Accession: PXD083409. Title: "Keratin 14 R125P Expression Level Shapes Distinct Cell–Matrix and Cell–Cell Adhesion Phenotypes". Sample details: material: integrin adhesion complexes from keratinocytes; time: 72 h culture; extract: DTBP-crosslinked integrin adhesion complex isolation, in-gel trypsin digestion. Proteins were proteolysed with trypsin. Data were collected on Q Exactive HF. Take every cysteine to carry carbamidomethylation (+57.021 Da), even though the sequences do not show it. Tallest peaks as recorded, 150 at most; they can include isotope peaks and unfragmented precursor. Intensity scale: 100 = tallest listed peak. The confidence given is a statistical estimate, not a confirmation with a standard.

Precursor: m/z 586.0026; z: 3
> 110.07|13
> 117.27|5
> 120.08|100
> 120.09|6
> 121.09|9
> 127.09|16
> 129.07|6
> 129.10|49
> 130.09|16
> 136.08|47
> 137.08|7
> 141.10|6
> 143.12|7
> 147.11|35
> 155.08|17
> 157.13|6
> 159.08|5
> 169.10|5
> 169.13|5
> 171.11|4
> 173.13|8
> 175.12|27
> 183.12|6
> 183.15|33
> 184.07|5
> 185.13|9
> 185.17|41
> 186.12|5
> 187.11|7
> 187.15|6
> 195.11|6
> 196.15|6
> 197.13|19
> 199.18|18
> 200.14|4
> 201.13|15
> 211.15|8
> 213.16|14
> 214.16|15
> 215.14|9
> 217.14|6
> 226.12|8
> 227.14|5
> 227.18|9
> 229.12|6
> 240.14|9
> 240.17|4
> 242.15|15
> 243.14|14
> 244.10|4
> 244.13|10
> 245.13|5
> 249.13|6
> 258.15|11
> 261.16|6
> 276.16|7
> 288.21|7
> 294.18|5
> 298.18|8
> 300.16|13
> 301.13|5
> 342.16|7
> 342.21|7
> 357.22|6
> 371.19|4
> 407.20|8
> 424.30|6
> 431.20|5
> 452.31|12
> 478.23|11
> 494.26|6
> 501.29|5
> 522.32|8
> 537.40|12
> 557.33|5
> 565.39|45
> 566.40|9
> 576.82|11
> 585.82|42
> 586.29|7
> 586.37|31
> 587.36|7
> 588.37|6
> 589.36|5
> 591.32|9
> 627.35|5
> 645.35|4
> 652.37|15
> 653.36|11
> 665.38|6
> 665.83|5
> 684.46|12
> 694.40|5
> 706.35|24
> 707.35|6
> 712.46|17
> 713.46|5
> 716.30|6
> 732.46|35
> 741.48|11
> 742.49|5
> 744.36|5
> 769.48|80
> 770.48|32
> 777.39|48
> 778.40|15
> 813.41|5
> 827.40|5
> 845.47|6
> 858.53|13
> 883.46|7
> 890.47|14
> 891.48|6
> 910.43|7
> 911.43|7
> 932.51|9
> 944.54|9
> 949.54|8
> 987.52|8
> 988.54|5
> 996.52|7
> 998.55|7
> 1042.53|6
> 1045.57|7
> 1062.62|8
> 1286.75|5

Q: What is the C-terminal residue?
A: It is lysine (K).

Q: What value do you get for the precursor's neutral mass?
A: 1754.986 Da, from (m/z − 1.00728) × 3.

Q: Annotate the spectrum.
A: 147.11 (y1 +K), 276.16 (y2 +E), 407.20 (y3 +M), 478.23 (y4 +A), 591.32 (y5 +I), 706.35 (y6 +D), 777.39 (y7 +A), 890.47 (y8 +I), 987.52 (y9 +P), 494.26 (y9^2), 452.31 (b4), 565.39 (b5 +L), 712.46 (b6 +F), 769.48 (b7 +G), 129.10 (y1-18), 130.09 (y1-17), 258.15 (y2-18), 424.30 (a4), 684.46 (a6), 741.48 (a7), 300.16 (int(IAD)), 371.19 (int(ADIA)), 120.08 (imm F), 121.09 (imm F iso1), 707.35 (y6 iso1), 713.46 (b6 iso1), 742.49 (a7 iso1), 770.48 (b7 iso1), 778.40 (y7 iso1), 891.48 (y8 iso1), 988.54 (y9 iso1)

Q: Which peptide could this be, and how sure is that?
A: RPVVLFGPIADIAMEK
Confidence: 99%
Close rivals: none in contention

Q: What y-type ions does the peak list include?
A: y1, y2, y3, y4, y5, y6, y7, y8 and y9.

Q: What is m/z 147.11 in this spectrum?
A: The ion observed at m/z 147.11 is y1. It represents the last residue (K), charge 1+.

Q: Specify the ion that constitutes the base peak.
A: That's imm F at m/z 120.08, in other words the immonium ion of phenylalanine.